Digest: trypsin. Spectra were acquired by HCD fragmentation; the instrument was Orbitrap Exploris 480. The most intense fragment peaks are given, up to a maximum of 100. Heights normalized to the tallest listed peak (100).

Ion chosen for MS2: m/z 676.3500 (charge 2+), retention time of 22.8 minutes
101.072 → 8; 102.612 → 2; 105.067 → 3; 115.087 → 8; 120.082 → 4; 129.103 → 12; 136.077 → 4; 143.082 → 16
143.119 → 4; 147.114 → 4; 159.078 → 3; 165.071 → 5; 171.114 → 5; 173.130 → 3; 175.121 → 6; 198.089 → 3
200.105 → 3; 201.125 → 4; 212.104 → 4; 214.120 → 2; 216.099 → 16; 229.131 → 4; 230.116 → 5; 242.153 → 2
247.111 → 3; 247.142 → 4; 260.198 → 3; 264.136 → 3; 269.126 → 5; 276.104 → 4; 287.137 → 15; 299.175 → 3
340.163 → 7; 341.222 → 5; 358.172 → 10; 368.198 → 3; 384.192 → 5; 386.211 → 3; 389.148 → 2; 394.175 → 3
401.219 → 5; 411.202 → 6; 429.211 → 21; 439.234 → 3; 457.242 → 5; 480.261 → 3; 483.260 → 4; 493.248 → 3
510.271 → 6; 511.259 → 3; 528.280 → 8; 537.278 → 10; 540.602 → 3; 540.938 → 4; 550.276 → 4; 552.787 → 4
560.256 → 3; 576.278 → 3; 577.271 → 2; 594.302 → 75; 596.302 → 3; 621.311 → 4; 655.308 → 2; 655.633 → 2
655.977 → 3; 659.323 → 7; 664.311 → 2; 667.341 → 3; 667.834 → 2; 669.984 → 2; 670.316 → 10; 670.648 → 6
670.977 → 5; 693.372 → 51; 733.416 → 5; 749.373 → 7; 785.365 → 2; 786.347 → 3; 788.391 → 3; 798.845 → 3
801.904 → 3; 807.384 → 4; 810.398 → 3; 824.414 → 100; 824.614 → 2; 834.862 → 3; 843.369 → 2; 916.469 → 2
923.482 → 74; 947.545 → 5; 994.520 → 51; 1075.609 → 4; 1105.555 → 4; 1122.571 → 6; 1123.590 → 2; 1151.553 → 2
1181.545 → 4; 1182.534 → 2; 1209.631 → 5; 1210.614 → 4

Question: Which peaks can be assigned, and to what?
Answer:
| m/z | ion |
|---|---|
| 101.072 | imm Q |
| 115.087 | a2 |
| 120.082 | imm F |
| 143.082 | b2 |
| 143.119 | int AV-CO |
| 159.078 | int AS |
| 171.114 | int AV |
| 175.121 | y1 |
| 198.089 | int SQ-H2O |
| 200.105 | int QA |
| 212.104 | b3-H2O |
| 214.120 | int VGG |
| 216.099 | int SQ |
| 230.116 | b3 |
| 269.126 | int ASQ-H2O |
| 287.137 | int ASQ |
| 299.175 | int QAV |
| 340.163 | b4-H2O |
| 358.172 | b4 |
| 401.219 | a5 |
| 411.202 | b5-H2O |
| 429.211 | b5 |
| 480.261 | y4 |
| 510.271 | b6-H2O |
| 511.259 | b6-NH3 |
| 528.280 | b6 |
| 537.278 | y5 |
| 552.787 | y11-H2O^2 |
| 577.271 | y6-NH3 |
| 594.302 | y6 |
| 596.302 | y12-H2O^2 |
| 659.323 | b7 |
| 667.341 | precursor-H2O^2 |
| 667.834 | precursor-NH3^2 |
| 693.372 | y7 |
| 807.384 | y8-NH3 |
| 824.414 | y8 |
| 923.482 | y9 |
| 994.520 | y10 |
| 1105.555 | y11-NH3 |
| 1122.571 | y11 |
| 1209.631 | y12 |

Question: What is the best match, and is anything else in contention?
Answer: AASQAVMVGGGTFR
How sure: 99%

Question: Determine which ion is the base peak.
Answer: What appears at m/z 824.414 is y8, namely the last 8 residues (MVGGGTFR), charge 1+.

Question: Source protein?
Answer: Riboflavin biosynthesis protein RibD (ribD, A0A4P6I4N3, Solidesulfovibrio carbinolicus), residues 190 to 203.